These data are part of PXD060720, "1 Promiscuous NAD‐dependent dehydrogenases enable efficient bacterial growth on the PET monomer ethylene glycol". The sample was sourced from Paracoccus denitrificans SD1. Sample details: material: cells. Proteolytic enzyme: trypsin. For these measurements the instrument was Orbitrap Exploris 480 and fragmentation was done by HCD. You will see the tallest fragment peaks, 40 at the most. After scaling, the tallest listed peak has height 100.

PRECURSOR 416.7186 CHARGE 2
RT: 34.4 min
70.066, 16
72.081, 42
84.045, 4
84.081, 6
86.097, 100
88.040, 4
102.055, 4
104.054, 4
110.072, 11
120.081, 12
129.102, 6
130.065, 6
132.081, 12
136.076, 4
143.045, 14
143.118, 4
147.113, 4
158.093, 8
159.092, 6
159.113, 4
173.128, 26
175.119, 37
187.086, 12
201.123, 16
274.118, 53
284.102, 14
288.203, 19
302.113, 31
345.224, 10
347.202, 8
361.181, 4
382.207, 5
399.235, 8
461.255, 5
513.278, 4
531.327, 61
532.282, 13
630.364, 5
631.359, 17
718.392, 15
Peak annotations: 175.12: y1, 347.20: y3, 531.33: y5, 302.11: b2, 158.09: y1-NH3, 284.10: b2-H2O, 88.04: a1, 274.12: a2, 86.10: immonium L/I, 159.09: immonium W
ID: DWIATAR
ID confidence: 55%
Next best: none of these [45%]
Observed mass: 831.423 Da